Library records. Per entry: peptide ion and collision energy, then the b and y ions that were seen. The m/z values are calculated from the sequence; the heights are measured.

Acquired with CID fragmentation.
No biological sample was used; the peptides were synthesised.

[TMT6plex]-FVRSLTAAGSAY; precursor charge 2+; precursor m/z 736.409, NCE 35
* 253.1183 -> 3 y2
* 340.1503 -> 1 y3
* 377.2386 -> 5 b1
* 467.2896 -> 4 b6(2+)
* 468.2089 -> 1 y5
* 476.3070 -> 4 b2
* 502.8082 -> 9 b7(2+)
* 538.3267 -> 11 b8(2+)
* 539.2460 -> 6 y6
* 548.2933 -> 1 y11(2+)
* 566.8375 -> 17 b9(2+)
* 610.3535 -> 100 b10(2+)
* 632.4081 -> 32 b3
* 640.2937 -> 4 y7
* 645.8720 -> 84 b11(2+)
* 719.4402 -> 9 b4
* 753.3777 -> 1 y8
* 832.5242 -> 5 b5
* 933.5719 -> 7 b6
* 996.5109 -> 4 y10
* 1004.6090 -> 10 b7
* 1075.6461 -> 10 b8
* 1095.5793 -> 7 y11
* 1132.6676 -> 8 b9
* 1219.6996 -> 6 b10
* 1290.7367 -> 2 b11

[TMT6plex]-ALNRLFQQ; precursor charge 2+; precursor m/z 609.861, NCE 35
* 275.1350 -> 4 y2
* 301.2073 -> 17 b1
* 342.7213 -> 15 b4(2+)
* 399.2634 -> 6 b5(2+)
* 414.2914 -> 17 b2
* 422.2034 -> 4 y3
* 459.7614 -> 3 y7(2+)
* 472.7976 -> 23 b6(2+)
* 528.3343 -> 19 b3
* 535.2875 -> 9 y4
* 536.8269 -> 100 b7(2+)
* 684.4354 -> 6 b4
* 691.3886 -> 6 y5
* 797.5195 -> 4 b5
* 805.4315 -> 17 y6
* 918.5156 -> 31 y7
* 944.5879 -> 12 b6
* 1072.6465 -> 13 b7

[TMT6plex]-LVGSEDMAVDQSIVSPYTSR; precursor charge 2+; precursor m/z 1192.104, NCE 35
* 343.2543 -> 9 b1
* 442.3227 -> 12 b2
* 499.3441 -> 8 b3
* 526.2620 -> 1 y4
* 586.3762 -> 6 b4
* 623.3148 -> 23 y5
* 710.3468 -> 35 y6
* 715.4188 -> 14 b5
* 777.3851 -> 1 y14(2+)
* 809.4152 -> 20 y7
* 830.4457 -> 81 b6
* 834.8985 -> 1 y15(2+)
* 922.4993 -> 11 y8
* 961.4862 -> 26 b7
* 1009.5313 -> 15 y9
* 1032.5233 -> 31 b8
* 1131.5917 -> 26 b9
* 1137.5898 -> 100 y10
* 1246.6187 -> 74 b10
* 1252.6168 -> 27 y11
* 1351.6852 -> 20 y12
* 1374.6772 -> 12 b11
* 1422.7223 -> 15 y13
* 1461.7092 -> 10 b12
* 1553.7628 -> 54 y14
* 1574.7933 -> 10 b13
* 1668.7898 -> 14 y15
* 1673.8617 -> 21 b14
* 1760.8938 -> 11 b15
* 1797.8324 -> 4 y16
* 1884.8644 -> 3 y17
* 1941.8859 -> 16 y18

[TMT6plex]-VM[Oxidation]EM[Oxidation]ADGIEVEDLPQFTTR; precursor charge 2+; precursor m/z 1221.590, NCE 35
* 524.2827 -> 2 y4
* 605.3166 -> 4 b3
* 652.3413 -> 2 y5
* 749.3940 -> 29 y6
* 752.3520 -> 1 b4
* 810.3992 -> 25 y14(2+)
* 823.3891 -> 2 b5
* 845.9178 -> 3 y15(2+)
* 862.4781 -> 100 y7
* 938.4161 -> 23 b6
* 977.5051 -> 12 y8
* 995.4376 -> 1 b7
* 1106.5476 -> 10 y9
* 1108.5216 -> 6 b8
* 1205.6161 -> 7 y10
* 1237.5642 -> 3 b9
* 1334.6587 -> 12 y11
* 1336.6326 -> 5 b10
* 1447.7427 -> 2 y12
* 1465.6752 -> 3 b11
* 1504.7642 -> 74 y13
* 1580.7021 -> 24 b12
* 1619.7911 -> 5 y14
* 1690.8282 -> 3 y15
* 1693.7863 -> 8 b13
* 1837.8636 -> 2 y16

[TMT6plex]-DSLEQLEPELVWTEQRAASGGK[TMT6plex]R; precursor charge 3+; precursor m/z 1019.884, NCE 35
* 345.1971 -> 19 b1
* 432.2292 -> 19 b2
* 516.3172 -> 4 y8(2+)
* 545.3132 -> 21 b3
* 580.3465 -> 35 y9(2+)
* 589.3983 -> 2 y3
* 644.8678 -> 4 y10(2+)
* 646.4198 -> 15 y4
* 674.3558 -> 52 b4
* 695.3917 -> 4 y11(2+)
* 733.4518 -> 6 y5
* 788.4313 -> 13 y12(2+)
* 802.4144 -> 71 b5
* 804.4889 -> 12 y6
* 837.9655 -> 6 y13(2+)
* 875.5260 -> 23 y7
* 894.5075 -> 63 y14(2+)
* 915.4985 -> 52 b6
* 959.0288 -> 4 y15(2+)
* 1007.5552 -> 40 y16(2+)
* 1044.5410 -> 98 b7
* 1072.0765 -> 46 y17(2+)
* 1092.0627 -> 13 b16(2+)
* 1127.5813 -> 6 b17(2+)
* 1128.6185 -> 52 y18(2+)
* 1141.5939 -> 4 b8
* 1159.6857 -> 6 y9
* 1163.0999 -> 10 b18(2+)
* 1192.6478 -> 44 y19(2+)
* 1206.6158 -> 4 b19(2+)
* 1235.1266 -> 2 b20(2+)
* 1257.1691 -> 46 y20(2+)
* 1263.6373 -> 2 b21(2+)
* 1270.6365 -> 23 b9
* 1313.7112 -> 29 y21(2+)
* 1357.2272 -> 100 y22(2+)
* 1383.7205 -> 8 b10
* 1442.2662 -> 40 b22(2+)
* 1482.7889 -> 12 b11
* 1668.8682 -> 2 b12
* 1898.9585 -> 6 b14

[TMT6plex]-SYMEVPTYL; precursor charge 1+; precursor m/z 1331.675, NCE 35
* 480.2656 -> 6 b2
* 493.2657 -> 1 y4
* 611.3060 -> 11 b3
* 740.3486 -> 66 b4
* 839.4171 -> 100 b5
* 936.4698 -> 2 b6
* 1037.5175 -> 7 b7
* 1200.5808 -> 20 b8

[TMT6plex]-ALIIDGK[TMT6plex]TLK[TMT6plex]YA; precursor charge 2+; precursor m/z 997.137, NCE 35
* 301.2073 -> 8 b1
* 414.2914 -> 26 b2
* 527.3754 -> 27 b3
* 585.3865 -> 2 b7(2+)
* 591.3865 -> 1 y6(2+)
* 610.3762 -> 12 y3
* 619.8973 -> 88 y7(2+)
* 635.9104 -> 3 b8(2+)
* 640.4595 -> 12 b4
* 677.4108 -> 4 y8(2+)
* 692.4524 -> 2 b9(2+)
* 723.4603 -> 8 y4
* 733.9528 -> 4 y9(2+)
* 755.4865 -> 80 b5
* 790.4948 -> 4 y10(2+)
* 812.5079 -> 4 b6
* 824.5079 -> 13 y5
* 847.0369 -> 15 y11(2+)
* 871.0814 -> 100 b10(2+)
* 952.6130 -> 56 b11(2+)
* 1169.7659 -> 8 b7
* 1181.7659 -> 4 y6
* 1238.7872 -> 86 y7
* 1270.8135 -> 5 b8
* 1353.8142 -> 22 y8
* 1383.8976 -> 5 b9
* 1466.8983 -> 19 y9
* 1579.9823 -> 7 y10
* 1693.0664 -> 5 y11

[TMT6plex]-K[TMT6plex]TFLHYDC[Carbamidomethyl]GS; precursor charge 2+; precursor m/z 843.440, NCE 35
* 543.3472 -> 38 b5(2+)
* 587.4281 -> 7 b1
* 601.1923 -> 3 y5
* 624.8789 -> 14 b6(2+)
* 682.3923 -> 100 b7(2+)
* 688.4758 -> 4 b2
* 738.2512 -> 14 y6
* 762.4077 -> 16 b8(2+)
* 790.9184 -> 21 b9(2+)
* 948.6282 -> 19 b4
* 998.4036 -> 2 y8
* 1085.6871 -> 10 b5
* 1099.4513 -> 3 y9
* 1248.7505 -> 1 b6
* 1363.7775 -> 1 b7

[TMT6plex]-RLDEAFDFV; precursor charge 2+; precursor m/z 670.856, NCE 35
* 265.1547 -> 1 y2
* 372.2161 -> 2 b4(2+)
* 407.7346 -> 2 b5(2+)
* 481.2689 -> 7 b6(2+)
* 499.3554 -> 1 b2
* 527.2500 -> 1 y4
* 538.7823 -> 100 b7(2+)
* 598.2871 -> 8 y5
* 612.3165 -> 45 b8(2+)
* 614.3823 -> 10 b3
* 743.4249 -> 1 b4
* 814.4620 -> 1 b5
* 961.5305 -> 2 b6
* 1076.5574 -> 4 b7

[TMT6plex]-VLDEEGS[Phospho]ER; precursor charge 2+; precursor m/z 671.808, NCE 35
* 304.1616 -> 35 y2
* 329.2386 -> 7 b1
* 393.6369 -> 5 y6(2+)
* 442.3227 -> 12 b2
* 451.1504 -> 2 y7(2+)
* 471.1599 -> 13 y3
* 507.6924 -> 5 y8(2+)
* 528.1814 -> 8 y4
* 557.3496 -> 100 b3
* 657.2239 -> 26 y5
* 686.3922 -> 20 b4
* 786.2665 -> 13 y6
* 815.4348 -> 37 b5
* 872.4563 -> 6 b6
* 901.2935 -> 6 y7
* 1014.3776 -> 6 y8
* 1039.4546 -> 6 b7
* 1168.4972 -> 11 b8